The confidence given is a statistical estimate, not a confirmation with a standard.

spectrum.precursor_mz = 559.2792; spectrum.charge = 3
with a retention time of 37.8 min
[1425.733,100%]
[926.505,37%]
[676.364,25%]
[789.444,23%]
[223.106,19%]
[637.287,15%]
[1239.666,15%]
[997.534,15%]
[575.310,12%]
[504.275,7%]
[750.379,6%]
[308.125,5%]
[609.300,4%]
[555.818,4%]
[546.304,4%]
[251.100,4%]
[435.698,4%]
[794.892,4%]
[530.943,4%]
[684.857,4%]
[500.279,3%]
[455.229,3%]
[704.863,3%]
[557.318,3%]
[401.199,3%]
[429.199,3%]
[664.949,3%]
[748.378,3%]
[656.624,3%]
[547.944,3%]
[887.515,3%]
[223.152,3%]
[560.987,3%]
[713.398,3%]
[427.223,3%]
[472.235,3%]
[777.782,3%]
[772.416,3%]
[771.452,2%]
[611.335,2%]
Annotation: a2 at 223.106, b2 at 251.100, b3 at 308.125, int(TAEV) at 401.199, int(GEEL) at 429.199, y4 at 504.275, y10²⁺ at 555.818, y5 at 575.310, y11-H2O²⁺ at 611.335, y6 at 676.364, y12²⁺ at 684.857, y13-NH3²⁺ at 704.863, y7-NH3 at 772.416, y7 at 789.444, y14²⁺ at 794.892, y8 at 926.505, y9 at 997.534, y11 at 1239.666, y13 at 1425.733
Sequence: SYGEELAHLTAEVTR
Reliability: 99%
Competing matches: -
Modifications: none
Formula: C72H114N20O26
Explained intensity: 78%
Bonds covered: 11 of 14
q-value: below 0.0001
Protein match: Phosphate-specific transport system accessory protein PhoU homolog (phoU, B8GYG5)
Protein positions: 8-22
Organism: Caulobacter vibrioides
Observed mass: 1674.816 Da
Residues whose order the peaks leave open: E12-R15

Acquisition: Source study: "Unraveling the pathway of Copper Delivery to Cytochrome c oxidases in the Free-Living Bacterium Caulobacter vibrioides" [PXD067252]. Source organism: Caulobacter vibrioides NA1000. Recorded for this sample: strain: NA1000; material: whole cells. Enzyme used for proteolysis: trypsin. MS used: timsTOF Pro.